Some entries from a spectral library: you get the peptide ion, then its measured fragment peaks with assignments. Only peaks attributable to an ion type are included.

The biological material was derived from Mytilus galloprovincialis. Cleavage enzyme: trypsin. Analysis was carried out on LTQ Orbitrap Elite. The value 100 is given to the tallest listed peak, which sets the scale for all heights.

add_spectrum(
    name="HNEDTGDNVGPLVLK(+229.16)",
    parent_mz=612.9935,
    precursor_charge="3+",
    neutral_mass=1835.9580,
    peak_list=[(110.0712, 38, "Imm-H"), (155.0816, 22, "internal GP"), (183.1492, 25, "internal PL-CO"), (211.1442, 18, "internal PL"), (230.1702, 24, "intact tag"), (252.1099, 17, "b2"), (268.1668, 12, "internal GPL"), (376.2761, 52, "y1"), (489.3597, 100, "y2"), (496.1790, 14, "b4"), (579.2120, 7, "b5-H2O"), (588.4296, 47, "y3"), (654.2469, 15, "b6"), (701.5136, 22, "y4"), (769.2742, 32, "b7"), (798.5657, 19, "y5"), (855.5811, 18, "y6"), (883.3192, 68, "b8"), (1039.4020, 27, "b10")]
)
Reliability: 99%

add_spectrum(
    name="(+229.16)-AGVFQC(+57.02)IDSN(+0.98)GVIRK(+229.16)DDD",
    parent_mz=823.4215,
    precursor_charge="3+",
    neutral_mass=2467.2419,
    peak_list=[(120.0810, 23, "Imm-F"), (133.0433, 18, "Imm-C(cam)"), (230.1710, 100, "intact tag"), (273.2144, 13, "a1"), (301.2086, 15, "b1"), (358.2291, 31, "b2"), (429.3032, 25, "a3"), (457.2982, 54, "b3"), (573.8217, 8, "y8^2"), (604.3670, 47, "b4"), (704.4329, 13, "a5"), (721.3565, 16, "y4"), (732.4274, 55, "b5"), (860.4327, 11, "y5-NH3"), (864.4629, 26, "a6"), (892.4567, 39, "b6"), (973.5183, 12, "y6-NH3"), (988.5067, 10, "b7-NH3"), (1120.5627, 57, "b8"), (1146.6370, 30, "y8"), (1244.6338, 10, "y9-NH3"), (1322.6248, 31, "b10"), (1348.6790, 31, "y10"), (1463.7344, 10, "y11")]
)
Reliability: 99%